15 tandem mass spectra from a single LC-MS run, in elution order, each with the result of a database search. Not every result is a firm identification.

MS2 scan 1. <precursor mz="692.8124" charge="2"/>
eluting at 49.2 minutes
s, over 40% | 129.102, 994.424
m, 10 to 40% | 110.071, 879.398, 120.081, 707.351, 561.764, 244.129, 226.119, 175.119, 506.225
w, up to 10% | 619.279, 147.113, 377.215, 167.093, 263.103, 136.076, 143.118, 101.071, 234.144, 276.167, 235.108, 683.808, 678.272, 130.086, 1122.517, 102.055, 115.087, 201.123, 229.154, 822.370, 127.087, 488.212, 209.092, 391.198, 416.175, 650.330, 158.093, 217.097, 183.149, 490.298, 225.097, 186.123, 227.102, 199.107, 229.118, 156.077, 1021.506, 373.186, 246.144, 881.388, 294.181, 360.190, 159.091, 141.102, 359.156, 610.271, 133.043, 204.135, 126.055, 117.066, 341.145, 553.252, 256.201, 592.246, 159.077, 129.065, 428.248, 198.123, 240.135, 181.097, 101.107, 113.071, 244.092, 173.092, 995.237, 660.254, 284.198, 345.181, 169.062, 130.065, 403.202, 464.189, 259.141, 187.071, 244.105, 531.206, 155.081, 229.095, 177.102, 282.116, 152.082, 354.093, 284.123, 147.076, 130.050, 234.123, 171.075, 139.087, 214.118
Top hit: FDKDGDGC(+57.02)ITTR - secure
Taxon: Homo sapiens
Measured neutral mass: 1383.610 Da
Labelled peaks:
101.107	imm(K)
120.081	imm(F)
133.043	imm(C(cam))
158.093	y1-NH3
175.119	y1
235.108	a2
244.129	internal DK
259.141	y2-NH3
263.103	b2
276.167	y2
359.156	internal DKD
360.190	y3-NH3
373.186	b3-H2O
377.215	y3
391.198	b3
416.175	internal DKDG
488.212	b4-H2O
490.298	y4
506.225	b4
553.252	y10-NH3++
561.764	y10++
610.271	y11-H2O++
619.279	y11++
650.330	y5
678.272	b6
683.808	prec-H2O++
707.351	y6
879.398	y8
994.424	y9
1122.517	y10

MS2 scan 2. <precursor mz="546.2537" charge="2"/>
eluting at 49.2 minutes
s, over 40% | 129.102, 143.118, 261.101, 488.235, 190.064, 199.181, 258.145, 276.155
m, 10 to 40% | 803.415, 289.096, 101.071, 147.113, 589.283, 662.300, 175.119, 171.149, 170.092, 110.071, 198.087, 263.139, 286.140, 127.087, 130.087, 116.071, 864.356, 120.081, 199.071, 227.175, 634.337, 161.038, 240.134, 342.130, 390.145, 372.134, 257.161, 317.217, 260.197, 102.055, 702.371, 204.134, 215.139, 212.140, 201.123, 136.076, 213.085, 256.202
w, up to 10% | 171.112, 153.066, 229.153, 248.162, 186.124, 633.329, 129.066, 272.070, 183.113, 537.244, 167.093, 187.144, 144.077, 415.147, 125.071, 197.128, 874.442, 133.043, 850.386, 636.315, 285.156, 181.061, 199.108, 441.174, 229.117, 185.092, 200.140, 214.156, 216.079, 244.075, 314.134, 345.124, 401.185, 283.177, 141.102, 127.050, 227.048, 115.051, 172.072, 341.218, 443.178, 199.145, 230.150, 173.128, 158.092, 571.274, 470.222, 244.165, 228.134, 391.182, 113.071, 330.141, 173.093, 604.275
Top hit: (+57.02)-C(+57.02)ATITPDEK - favoured
Measured neutral mass: 1090.493 Da
Labelled peaks:
102.055	imm(E)
129.102	y1-H2O
130.087	y1-NH3
133.043	imm(C(cam))
147.113	y1
190.064	a1
258.145	y2-H2O
261.101	a2
276.155	y2
286.140	y5-H2O++
289.096	b2
314.134	internal TPD
342.130	internal PDE
372.134	b3-H2O
390.145	b3
391.182	y3
443.178	internal TPDE
470.222	y4-H2O
488.235	y4
571.274	y5-H2O
589.283	y5
604.275	b5
702.371	y6
803.415	y7

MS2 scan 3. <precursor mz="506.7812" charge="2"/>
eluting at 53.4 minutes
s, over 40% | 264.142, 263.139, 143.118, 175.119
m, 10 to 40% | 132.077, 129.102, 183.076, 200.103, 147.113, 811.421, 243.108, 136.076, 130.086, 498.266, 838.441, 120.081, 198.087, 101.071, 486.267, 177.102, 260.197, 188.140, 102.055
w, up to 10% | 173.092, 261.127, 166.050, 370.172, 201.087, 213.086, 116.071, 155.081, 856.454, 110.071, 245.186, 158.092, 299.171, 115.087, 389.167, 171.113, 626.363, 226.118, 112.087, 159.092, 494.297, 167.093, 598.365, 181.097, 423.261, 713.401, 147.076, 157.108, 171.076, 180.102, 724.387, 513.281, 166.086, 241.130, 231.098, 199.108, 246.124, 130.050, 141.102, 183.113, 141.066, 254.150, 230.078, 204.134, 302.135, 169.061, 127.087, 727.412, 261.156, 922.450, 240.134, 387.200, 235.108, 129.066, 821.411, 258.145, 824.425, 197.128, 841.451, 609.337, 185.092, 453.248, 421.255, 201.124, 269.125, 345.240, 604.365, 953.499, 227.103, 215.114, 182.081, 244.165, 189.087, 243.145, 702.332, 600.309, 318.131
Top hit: REVQLPDR - favoured
Measured neutral mass: 1011.548 Da
Labelled peaks:
101.071	imm(Q)
102.055	imm(E)
112.087	imm(R-NH3)
157.108	y1-H2O
158.092	y1-NH3
175.119	y1
269.125	b2-NH3
370.172	y3-NH3
387.200	y3
498.266	prec-NH3++
513.281	b4
598.365	a5
609.337	b5-NH3
626.363	b5
727.412	y6
821.411	b7-NH3
838.441	b7
856.454	y7

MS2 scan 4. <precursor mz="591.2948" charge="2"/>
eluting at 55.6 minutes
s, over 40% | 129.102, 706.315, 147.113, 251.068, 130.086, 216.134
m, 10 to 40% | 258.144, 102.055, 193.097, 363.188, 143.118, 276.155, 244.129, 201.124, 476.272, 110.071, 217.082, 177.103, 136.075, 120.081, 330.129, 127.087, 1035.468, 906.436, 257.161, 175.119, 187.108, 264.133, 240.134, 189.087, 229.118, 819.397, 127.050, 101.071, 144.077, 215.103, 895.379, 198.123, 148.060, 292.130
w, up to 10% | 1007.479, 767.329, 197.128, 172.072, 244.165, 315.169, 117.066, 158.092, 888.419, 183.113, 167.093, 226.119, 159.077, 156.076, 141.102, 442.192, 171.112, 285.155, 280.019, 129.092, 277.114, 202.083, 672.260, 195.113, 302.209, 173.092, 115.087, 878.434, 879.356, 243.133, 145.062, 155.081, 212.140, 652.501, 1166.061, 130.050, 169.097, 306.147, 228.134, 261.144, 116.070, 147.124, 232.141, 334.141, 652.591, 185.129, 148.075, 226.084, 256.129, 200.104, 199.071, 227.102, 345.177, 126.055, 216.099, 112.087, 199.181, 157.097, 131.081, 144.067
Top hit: (+57.02)-RTFEDISEK - outside chance; or RTFE(+57.02)DISEK - outside chance; or RTFED(+57.02)ISEK - outside chance
Measured neutral mass: 1180.575 Da
Labelled peaks (first sequence):
102.055	imm(E)
112.087	imm(R-NH3)
120.081	imm(F)
129.102	y1-H2O
130.086	y1-NH3
147.113	y1
258.144	y2-H2O
276.155	y2
345.177	y3-H2O
363.188	y3
476.272	y4
706.315	b5
819.397	b6
878.434	a7
888.419	b7-H2O
906.436	b7
1007.479	a8
1035.468	b8

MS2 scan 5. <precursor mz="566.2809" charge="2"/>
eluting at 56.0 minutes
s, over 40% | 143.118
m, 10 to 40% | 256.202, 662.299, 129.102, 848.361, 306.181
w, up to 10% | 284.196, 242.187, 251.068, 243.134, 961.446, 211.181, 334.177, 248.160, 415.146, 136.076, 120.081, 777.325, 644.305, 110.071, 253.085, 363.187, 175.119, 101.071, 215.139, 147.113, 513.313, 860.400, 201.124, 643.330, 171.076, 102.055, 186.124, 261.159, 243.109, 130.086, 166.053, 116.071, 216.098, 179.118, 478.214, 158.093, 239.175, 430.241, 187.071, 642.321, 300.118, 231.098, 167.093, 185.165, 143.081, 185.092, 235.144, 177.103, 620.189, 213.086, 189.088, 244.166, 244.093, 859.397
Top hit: (+57.02)-ILADPSDDTK - probable
Taxon: Homo sapiens
Measured neutral mass: 1130.547 Da
Labelled peaks:
129.102	y1-H2O
130.086	y1-NH3
143.118	a1
147.113	y1
185.092	internal PS
187.071	internal AD
213.086	internal DP
248.160	y2
256.202	a2
284.196	b2
300.118	internal DPS
363.187	y3
415.146	internal DPSD
478.214	y4
662.299	y6
777.325	y7
848.361	y8
961.446	y9

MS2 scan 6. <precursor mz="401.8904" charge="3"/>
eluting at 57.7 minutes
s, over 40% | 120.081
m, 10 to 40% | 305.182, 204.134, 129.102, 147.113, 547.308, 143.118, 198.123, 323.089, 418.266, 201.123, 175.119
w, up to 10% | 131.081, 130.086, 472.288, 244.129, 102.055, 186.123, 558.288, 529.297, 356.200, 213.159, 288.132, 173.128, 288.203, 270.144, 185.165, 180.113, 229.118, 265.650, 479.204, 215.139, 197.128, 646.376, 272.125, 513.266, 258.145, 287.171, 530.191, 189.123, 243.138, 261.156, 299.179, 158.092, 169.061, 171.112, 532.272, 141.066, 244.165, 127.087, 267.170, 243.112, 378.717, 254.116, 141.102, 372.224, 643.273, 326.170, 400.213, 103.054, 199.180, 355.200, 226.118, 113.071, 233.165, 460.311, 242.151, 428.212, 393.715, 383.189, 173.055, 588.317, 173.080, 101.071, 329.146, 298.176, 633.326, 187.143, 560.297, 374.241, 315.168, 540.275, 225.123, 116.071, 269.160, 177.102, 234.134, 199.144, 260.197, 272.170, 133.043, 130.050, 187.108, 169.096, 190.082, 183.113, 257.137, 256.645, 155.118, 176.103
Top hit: (+57.02)-TKDGVVEITGK - favoured
Measured neutral mass: 1202.649 Da
Labelled peaks:
102.055	imm(E)
129.102	y1-H2O
130.086	y1-NH3
131.081	a1
147.113	y1
186.123	y2-H2O
187.108	y2-NH3
201.123	y4-NH3++
204.134	y2
269.160	b2-H2O
270.144	b2-NH3
272.125	internal DGV
287.171	b2
305.182	y3
418.266	y4
529.297	y5-H2O
540.275	b5-H2O
547.308	y5
558.288	b5
646.376	y6

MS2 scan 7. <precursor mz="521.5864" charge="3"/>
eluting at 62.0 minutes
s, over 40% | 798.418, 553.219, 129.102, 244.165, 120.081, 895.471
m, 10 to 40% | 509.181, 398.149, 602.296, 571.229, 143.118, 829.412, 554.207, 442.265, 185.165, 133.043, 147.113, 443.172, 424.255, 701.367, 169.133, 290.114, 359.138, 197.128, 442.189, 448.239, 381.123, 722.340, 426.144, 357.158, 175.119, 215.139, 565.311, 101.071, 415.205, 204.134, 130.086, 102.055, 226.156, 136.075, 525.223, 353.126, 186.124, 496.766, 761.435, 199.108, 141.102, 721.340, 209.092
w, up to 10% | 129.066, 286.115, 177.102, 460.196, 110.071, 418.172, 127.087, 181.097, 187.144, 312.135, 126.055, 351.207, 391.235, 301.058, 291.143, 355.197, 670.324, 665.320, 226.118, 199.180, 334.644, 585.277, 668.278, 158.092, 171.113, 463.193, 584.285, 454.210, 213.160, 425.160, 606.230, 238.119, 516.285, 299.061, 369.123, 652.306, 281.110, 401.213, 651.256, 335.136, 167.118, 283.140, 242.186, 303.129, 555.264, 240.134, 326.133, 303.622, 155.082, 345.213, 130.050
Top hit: (+57.02)-QPC(+57.02)QPPPVC(+57.02)PTPK - uncertain
Measured neutral mass: 1561.737 Da
Labelled peaks:
101.071	imm(Q)
129.102	y1-H2O
130.086	y1-NH3
133.043	imm(C(cam))
147.113	y1
158.092	a1
226.156	y2-H2O
244.165	y2
283.140	b2
345.213	y3
357.158	internal PVC(+57.02)
359.138	internal C(+57.02)PT
391.235	internal PPPV
424.255	y4-H2O
425.160	b3-H2O
426.144	b3-NH3
442.265	y4
443.172	b3
448.239	y8++
454.210	internal PPVC(+57.02)
496.766	y9++
553.219	b4-H2O
554.207	b4-NH3
555.264	internal PVC(+57.02)PT
571.229	b4
584.285	y5-H2O
602.296	y5
651.256	b5-NH3
668.278	b5
701.367	y6
798.418	y7
895.471	y8

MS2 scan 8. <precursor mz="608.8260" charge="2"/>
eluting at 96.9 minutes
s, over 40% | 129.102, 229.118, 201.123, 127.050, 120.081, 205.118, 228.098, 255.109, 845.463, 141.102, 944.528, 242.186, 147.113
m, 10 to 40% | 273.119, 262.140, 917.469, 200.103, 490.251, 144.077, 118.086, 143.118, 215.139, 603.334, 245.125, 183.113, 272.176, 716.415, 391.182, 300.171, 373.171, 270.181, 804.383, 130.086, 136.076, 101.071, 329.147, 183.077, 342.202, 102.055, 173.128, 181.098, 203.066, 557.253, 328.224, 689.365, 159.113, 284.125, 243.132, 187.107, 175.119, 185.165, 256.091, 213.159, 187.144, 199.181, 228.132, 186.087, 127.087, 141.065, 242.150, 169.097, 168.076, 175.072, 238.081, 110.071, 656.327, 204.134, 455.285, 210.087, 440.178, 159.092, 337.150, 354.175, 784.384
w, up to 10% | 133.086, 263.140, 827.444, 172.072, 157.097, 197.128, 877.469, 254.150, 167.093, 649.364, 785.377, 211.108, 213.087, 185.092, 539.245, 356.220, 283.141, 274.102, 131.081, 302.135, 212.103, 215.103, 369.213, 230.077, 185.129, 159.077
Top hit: (+57.02)-NTVELLVEDK - probable
Taxon: Homo sapiens
Measured neutral mass: 1215.637 Da
Labelled peaks:
102.055	imm(E)
129.102	y1-H2O
130.086	y1-NH3
144.077	a1
147.113	y1
172.072	b1
245.125	a2
255.109	b2-H2O
256.091	b2-NH3
262.140	y2
273.119	b2
342.202	internal VEL
354.175	b3-H2O
356.220	internal ELL
373.171	y3-H2O
391.182	y3
455.285	internal VELL
490.251	y4
603.334	y5
716.415	y6
827.444	y7-H2O
845.463	y7
944.528	y8

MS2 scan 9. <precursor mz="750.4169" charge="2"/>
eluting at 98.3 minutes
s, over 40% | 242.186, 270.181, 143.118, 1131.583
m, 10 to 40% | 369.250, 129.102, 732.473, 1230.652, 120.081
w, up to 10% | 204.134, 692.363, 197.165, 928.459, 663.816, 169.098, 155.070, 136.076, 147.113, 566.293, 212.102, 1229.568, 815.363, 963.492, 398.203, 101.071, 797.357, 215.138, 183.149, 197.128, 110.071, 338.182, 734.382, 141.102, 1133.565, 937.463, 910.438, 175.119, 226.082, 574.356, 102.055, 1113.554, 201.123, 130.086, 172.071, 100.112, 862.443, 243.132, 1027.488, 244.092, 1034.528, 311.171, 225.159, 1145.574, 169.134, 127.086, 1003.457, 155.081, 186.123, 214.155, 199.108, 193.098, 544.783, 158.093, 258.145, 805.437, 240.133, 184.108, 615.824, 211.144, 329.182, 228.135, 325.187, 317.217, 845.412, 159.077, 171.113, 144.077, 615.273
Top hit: (+57.02)-LVVPATQC(+57.02)GSLIGK - probable
Taxon: Homo sapiens
Measured neutral mass: 1498.819 Da
Labelled peaks:
101.071	imm(Q)
129.102	y1-H2O
130.086	y1-NH3
141.102	internal PA-CO
143.118	a1
147.113	y1
169.098	internal PA
169.134	internal VP-CO
171.113	b1
186.123	y2-H2O
197.128	internal VP
201.123	internal SL
204.134	y2
240.133	internal GSL-H2O
242.186	a2
258.145	internal GSL
270.181	b2
317.217	y3
369.250	b3
398.203	internal PATQ
566.293	y11++
574.356	y6
615.824	y12++
734.382	y7
845.412	y8-NH3
862.443	y8
963.492	y9
1034.528	y10
1131.583	y11
1230.652	y12

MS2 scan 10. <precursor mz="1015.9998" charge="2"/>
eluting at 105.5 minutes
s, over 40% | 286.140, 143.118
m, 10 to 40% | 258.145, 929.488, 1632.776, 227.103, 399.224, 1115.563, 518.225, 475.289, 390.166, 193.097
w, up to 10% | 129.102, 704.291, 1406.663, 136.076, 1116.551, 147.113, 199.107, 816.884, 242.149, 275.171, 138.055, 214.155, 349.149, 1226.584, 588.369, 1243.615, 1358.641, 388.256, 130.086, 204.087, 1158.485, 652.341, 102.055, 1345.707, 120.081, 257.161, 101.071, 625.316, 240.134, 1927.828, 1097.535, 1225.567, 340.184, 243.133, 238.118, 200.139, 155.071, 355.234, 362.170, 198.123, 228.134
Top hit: (+57.02)-IDLPEYQGEPDEISIQK - favoured
Measured neutral mass: 2029.985 Da
Labelled peaks:
101.071	imm(Q)
102.055	imm(E)
129.102	y1-H2O
130.086	y1-NH3
136.076	imm(Y)
143.118	a1
147.113	y1
199.107	internal PE-CO
214.155	internal IQ-CO
227.103	internal PE
242.149	internal IQ
243.133	internal EI
257.161	y2-H2O
258.145	a2
275.171	y2
286.140	b2
340.184	internal LPE
349.149	internal YQG
388.256	y3
390.166	internal PEY
399.224	b3
475.289	y4
518.225	internal PEYQ
588.369	y5
625.316	b5
704.291	internal PEYQGE
816.884	y14++
929.488	y8
1097.535	y10-H2O
1115.563	y10
1226.584	y11-NH3
1243.615	y11
1406.663	y12
1632.776	y14

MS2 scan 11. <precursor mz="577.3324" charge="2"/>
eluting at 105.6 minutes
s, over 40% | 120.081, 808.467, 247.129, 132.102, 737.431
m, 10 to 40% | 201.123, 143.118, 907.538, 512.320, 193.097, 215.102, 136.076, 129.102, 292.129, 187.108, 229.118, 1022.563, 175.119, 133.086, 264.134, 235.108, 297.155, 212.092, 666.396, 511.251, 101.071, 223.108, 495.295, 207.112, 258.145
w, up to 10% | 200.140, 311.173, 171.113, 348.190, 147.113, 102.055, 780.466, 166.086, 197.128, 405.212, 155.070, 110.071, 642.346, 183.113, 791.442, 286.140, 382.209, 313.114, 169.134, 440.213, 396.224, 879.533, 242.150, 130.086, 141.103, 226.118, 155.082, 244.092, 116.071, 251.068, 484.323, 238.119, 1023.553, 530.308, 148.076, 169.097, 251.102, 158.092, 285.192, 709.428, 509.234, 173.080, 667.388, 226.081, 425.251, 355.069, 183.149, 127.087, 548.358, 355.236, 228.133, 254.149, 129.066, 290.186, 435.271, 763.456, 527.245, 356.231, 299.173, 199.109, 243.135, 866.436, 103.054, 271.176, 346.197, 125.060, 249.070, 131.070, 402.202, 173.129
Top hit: KGVNLPGAAVDL - secure
Taxon: Homo sapiens
Measured neutral mass: 1152.650 Da
Labelled peaks:
132.102	y1
169.097	b2-NH3
226.118	internal PGA
229.118	y2-H2O
242.150	internal AAV
247.129	y2
285.192	b3
286.140	internal AVD
297.155	internal PGAA
299.173	internal GAAV
346.197	y3
382.209	b4-NH3
396.224	b9-NH3++
484.323	a5
495.295	b5-NH3
511.251	internal PGAAVD
512.320	b5
642.346	y7
666.396	b7
737.431	b8
791.442	b9-NH3
808.467	b9
907.538	b10
1022.563	b11

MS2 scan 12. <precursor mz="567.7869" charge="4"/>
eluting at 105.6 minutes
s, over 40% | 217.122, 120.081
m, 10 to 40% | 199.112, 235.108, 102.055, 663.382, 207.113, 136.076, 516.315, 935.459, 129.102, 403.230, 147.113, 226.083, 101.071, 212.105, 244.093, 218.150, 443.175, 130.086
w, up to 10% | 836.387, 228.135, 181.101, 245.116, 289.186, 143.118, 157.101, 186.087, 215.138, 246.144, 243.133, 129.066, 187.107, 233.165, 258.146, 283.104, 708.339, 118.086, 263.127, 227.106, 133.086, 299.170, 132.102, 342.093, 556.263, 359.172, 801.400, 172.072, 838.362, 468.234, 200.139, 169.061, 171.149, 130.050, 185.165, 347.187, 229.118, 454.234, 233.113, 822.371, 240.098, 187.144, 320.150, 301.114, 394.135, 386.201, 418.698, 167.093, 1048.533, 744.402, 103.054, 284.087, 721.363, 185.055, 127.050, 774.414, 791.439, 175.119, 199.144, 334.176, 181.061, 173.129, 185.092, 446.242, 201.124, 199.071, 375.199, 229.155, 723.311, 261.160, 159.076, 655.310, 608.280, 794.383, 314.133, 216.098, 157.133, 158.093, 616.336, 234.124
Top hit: (+57.02)-LGEHNIDVLEGNEQFINAAK - uncertain; or LGEH(+57.02)NIDVLEGNEQFINAAK - outside chance
Measured neutral mass: 2267.118 Da
Labelled peaks (first sequence):
101.071	imm(Q)
102.055	imm(E)
120.081	imm(F)
129.102	y1-H2O
130.086	y1-NH3
143.118	a1
147.113	y1
200.139	a2
201.124	y2-NH3
218.150	y2
228.135	b2
283.104	internal EGN-H2O
289.186	y3
299.170	internal INA
301.114	internal EGN
375.199	internal FIN
386.201	y4-NH3
403.230	y4
418.698	b7++
446.242	internal FINA
468.234	b8++
516.315	y5
608.280	b5
663.382	y6
721.363	b6
774.414	y7-NH3
791.439	y7
794.383	b14-H2O++
836.387	b7
935.459	b8
1048.533	b9

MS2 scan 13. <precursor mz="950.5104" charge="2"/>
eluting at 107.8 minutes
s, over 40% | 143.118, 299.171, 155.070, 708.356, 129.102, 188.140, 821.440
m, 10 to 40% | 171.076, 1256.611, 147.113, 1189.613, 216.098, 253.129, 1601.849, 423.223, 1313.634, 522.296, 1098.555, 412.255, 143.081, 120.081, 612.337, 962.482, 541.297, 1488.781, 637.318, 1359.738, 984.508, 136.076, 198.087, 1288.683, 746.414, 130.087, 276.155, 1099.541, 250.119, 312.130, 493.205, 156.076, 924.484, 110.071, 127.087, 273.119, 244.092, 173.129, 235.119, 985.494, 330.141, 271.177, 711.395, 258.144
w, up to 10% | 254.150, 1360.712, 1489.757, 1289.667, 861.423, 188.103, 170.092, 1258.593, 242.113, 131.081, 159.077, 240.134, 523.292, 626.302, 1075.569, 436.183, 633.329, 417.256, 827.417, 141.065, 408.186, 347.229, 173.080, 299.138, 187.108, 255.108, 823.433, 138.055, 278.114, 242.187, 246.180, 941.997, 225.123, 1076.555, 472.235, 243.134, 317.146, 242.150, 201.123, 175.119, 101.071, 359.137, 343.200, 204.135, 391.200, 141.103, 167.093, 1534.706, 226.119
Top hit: (+57.02)-LQLEAVNITDLSENRK - favoured
Measured neutral mass: 1899.006 Da
Labelled peaks:
101.071	imm(Q)
129.102	y1-H2O
130.087	y1-NH3
143.118	a1
147.113	y1
271.177	a2
299.171	b2
412.255	b3
417.256	y3
523.292	b4-H2O
541.297	b4
612.337	b5
633.329	y5
711.395	b6
746.414	y6
941.997	prec-NH3++
962.482	y8
1075.569	y9
1189.613	y10
1288.683	y11
1601.849	y14

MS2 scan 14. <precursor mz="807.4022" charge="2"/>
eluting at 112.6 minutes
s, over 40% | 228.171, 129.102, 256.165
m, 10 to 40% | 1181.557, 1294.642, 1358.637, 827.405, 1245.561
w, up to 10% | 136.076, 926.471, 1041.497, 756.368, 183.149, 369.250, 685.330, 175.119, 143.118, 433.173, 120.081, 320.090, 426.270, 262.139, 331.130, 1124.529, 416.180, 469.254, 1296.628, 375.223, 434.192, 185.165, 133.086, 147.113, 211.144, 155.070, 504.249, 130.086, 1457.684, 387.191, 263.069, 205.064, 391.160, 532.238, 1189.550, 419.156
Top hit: (+57.02)-VVIGM(+15.99)DVAASEFFR - favoured
Measured neutral mass: 1612.790 Da
Labelled peaks:
120.081	imm(F)
129.102	a1
175.119	y1
205.064	internal GM(+15.99)
228.171	a2
256.165	b2
263.069	internal M(+15.99)D
320.090	internal GM(+15.99)D
369.250	b3
419.156	internal GM(+15.99)DV
426.270	b4
433.173	internal IGM(+15.99)D
469.254	y3
685.330	y5
756.368	y6
827.405	y7
926.471	y8
1041.497	y9
1124.529	y10-CH4SO
1181.557	y11-CH4SO
1245.561	y11
1294.642	y12-CH4SO
1358.637	y12

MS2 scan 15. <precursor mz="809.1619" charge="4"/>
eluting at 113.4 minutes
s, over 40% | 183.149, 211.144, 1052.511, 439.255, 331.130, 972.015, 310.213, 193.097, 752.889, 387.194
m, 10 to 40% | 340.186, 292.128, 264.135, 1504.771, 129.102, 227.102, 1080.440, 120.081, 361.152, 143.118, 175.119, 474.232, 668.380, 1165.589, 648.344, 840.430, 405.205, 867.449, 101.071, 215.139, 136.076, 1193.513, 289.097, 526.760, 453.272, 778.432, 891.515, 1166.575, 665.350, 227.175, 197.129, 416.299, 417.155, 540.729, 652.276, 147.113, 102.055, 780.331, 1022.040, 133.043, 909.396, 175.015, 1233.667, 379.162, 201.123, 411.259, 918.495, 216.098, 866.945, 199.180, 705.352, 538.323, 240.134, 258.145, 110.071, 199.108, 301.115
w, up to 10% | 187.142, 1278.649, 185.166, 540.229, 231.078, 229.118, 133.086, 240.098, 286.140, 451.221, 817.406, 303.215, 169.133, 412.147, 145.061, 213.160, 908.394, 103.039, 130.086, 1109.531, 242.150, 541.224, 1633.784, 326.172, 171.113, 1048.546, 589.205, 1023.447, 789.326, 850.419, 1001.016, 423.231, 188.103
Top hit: (+57.02)-YASIC(+57.02)QQNGIVPIVEPEILPDGDHDLKR - favoured
Measured neutral mass: 3232.618 Da
Labelled peaks:
101.071	imm(Q)
102.055	imm(E)
110.071	imm(H)
133.043	imm(C(cam))
136.076	imm(Y)
175.119	y1
193.097	a1
264.135	a2
292.128	b2
303.215	y2
310.213	internal IVP
326.172	internal VEP
340.186	internal PEI
361.152	b3-H2O
379.162	b3
416.299	y3
417.155	internal C(+57.02)QQ
439.255	internal PIVE
453.272	internal PEIL
474.232	b4-H2O
526.760	y9++
648.344	y17+++
652.276	b5
665.350	internal PIVEPE
668.380	y5
752.889	y13++
780.331	b6
817.406	y14++
840.430	y7
866.945	y15++
867.449	y15++ isotope
908.394	b7
972.015	y17++
1052.511	y9
1165.589	y10
1504.771	y13

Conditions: The material is from Homo sapiens. The sample: material: skin stratum corneum (tape strip); clinical group: actinic keratosis lesion. The protease here was trypsin. Measured on Q Exactive (HCD).